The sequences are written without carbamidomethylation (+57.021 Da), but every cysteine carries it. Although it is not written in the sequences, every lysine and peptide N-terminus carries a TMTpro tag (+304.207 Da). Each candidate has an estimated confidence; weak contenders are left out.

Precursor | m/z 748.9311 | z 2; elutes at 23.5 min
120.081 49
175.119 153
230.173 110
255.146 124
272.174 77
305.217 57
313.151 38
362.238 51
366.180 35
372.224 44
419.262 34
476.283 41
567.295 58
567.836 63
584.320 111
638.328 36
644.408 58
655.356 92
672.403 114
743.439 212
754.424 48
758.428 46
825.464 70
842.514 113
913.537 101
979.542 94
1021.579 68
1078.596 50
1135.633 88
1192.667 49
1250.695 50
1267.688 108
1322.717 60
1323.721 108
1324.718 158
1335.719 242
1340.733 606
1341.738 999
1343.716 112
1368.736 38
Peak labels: 743.44 is b6; 175.12 is y1; 255.15 is y2-NH3; 672.40 is b5; 842.51 is b7; 584.32 is y5; 913.54 is b8; 655.36 is y6; 1135.63 is y12; 272.17 is y2; 825.46 is y8; 1021.58 is y10; 1322.72 is b12; 644.41 is a5; 567.30 is y5-NH3; 305.22 is cleaved tag; 362.24 is b1; 1078.60 is y11; 754.42 is y7; 476.28 is b3; 313.15 is PSQ internal; 638.33 is y6-NH3; 419.26 is b2
Likeliest peptide: GGGPVAVAPSQPR
Est. probability: 99%
Alternative assignments: -
Molecular formula: C59[13C]7H110N18[15N]2O19 | Calculated mass: 1495.8432 Da | Mass error: +3.0 ppm | Precursor neutral mass: 1495.848 Da | Residues the ladder does not order: P4-V5, P9-Q11

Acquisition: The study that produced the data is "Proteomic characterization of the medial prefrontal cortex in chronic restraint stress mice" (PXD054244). The sample was obtained from Mus musculus. Sample details: material: medial prefrontal cortex. The protein sample was treated with trypsin for digestion. Spectra were acquired on Orbitrap Fusion Lumos.